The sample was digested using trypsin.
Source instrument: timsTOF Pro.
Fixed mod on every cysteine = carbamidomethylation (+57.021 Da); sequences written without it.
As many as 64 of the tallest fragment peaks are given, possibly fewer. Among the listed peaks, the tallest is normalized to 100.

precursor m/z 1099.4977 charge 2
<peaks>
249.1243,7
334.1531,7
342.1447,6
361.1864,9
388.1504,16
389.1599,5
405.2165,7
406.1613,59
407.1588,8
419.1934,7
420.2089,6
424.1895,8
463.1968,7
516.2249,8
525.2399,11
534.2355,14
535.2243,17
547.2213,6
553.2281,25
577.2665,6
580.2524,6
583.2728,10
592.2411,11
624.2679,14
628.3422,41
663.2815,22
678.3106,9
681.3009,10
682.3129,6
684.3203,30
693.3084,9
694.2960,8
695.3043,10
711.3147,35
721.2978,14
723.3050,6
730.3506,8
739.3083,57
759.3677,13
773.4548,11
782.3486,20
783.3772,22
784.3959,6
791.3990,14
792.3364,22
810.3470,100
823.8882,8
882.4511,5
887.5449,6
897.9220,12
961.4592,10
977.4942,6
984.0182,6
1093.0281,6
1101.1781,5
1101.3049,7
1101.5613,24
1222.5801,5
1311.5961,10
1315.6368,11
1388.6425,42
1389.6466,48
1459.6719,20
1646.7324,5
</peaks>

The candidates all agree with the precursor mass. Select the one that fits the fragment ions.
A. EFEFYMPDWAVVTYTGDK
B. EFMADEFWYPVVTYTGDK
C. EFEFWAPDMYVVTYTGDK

Answer: C

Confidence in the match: 0.99
Peak assignments: 249.12: a2 | 334.15: FW internal | 388.15: b3-18 | 406.16: b3 | 420.21: y4 | 424.19: FEF internal | 463.20: EFW internal | 534.24: EFWA internal | 535.22: b4-18 | 553.23: b4 | 583.27: y5 | 684.32: y6 | 711.31: a5 | 721.30: b5-18 | 739.31: b5 | 782.35: a6 | 792.34: b6-18 | 810.35: b6 | 882.45: y8 | 1388.64: y12 | 1389.65: y12+i | 1459.67: y13